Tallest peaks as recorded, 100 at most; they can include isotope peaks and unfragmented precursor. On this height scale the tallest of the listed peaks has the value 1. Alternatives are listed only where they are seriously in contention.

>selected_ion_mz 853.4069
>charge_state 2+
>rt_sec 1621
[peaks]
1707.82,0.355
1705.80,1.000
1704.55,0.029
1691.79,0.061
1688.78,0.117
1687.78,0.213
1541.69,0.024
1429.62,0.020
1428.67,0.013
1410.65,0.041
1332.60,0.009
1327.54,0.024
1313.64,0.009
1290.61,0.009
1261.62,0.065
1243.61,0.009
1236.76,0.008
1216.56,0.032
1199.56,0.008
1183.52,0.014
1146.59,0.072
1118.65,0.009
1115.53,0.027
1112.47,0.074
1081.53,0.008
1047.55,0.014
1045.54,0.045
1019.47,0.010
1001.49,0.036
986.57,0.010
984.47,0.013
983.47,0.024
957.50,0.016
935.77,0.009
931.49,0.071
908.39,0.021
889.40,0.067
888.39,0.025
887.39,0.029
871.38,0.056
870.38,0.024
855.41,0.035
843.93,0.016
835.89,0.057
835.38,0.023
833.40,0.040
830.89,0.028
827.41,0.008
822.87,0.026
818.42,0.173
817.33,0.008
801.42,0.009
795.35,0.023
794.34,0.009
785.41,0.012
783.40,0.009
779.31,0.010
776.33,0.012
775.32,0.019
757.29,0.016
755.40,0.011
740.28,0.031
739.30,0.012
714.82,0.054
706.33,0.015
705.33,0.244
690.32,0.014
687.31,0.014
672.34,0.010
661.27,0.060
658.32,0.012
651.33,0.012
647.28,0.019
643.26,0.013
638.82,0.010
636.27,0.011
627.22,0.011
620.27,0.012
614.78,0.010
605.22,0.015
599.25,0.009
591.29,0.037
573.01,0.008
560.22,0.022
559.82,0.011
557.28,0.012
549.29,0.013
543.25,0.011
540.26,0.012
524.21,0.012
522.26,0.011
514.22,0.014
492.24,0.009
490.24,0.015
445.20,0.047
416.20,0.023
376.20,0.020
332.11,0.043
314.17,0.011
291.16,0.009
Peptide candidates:
1. N(+0.98)TDIDTNLINTNSNR (0.98)
Modified residues: deamidation on N1
Chemical formula: C67H112N22O30
Calculated monoisotopic mass: 1704.7915 Da
Share of listed intensity explained: 29%
Bond coverage: 10 of 14
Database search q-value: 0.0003
From protein: Uncharacterized protein (AM588_10001243, W2KKM9)
Protein's organism: Phytophthora nicotianae
Order not fixed by the main ion series: N1-D3, S13-R15
Assigned peaks:
* 376.20 = y(3)
* 490.24 = y(4)
* 591.29 = y(5)
* 705.33 = y(6)
* 818.42 = y(7)
* 931.49 = y(8)
* 1045.54 = y(9)
* 1146.59 = y(10)
* 1261.62 = y(11)
* 332.11 = b(3)
* 445.20 = b(4)
* 560.22 = b(5)
* 661.27 = b(6)
* 775.32 = b(7)
* 1001.49 = b(9)
* 1115.53 = b(10)
* 1216.56 = b(11)
* 1243.61 = y(11)-H2O
* 643.26 = b(6)-H2O
* 870.38 = b(8)-H2O
* 871.38 = b(8)-NH3
* 983.47 = b(9)-H2O
* 1199.56 = b(11)-NH3
* 706.33 = y(6) 13C
* 776.33 = b(7) 13C
* 984.47 = b(9)-H2O 13C

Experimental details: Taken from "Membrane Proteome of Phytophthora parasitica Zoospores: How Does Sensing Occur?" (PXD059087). The sample analysed here came from Phytophthora nicotianae. The sample: material: zoospore flagella membrane fraction; time: zoospore stage; medium: V8 liquid medium, then 2% water agar for 7 days, zoospores released in water; extract: membrane-enriched (Mem-PER), SDS-PAGE gel band in-gel tryptic digest. Enzyme: trypsin. Analysis was carried out on timsTOF Pro.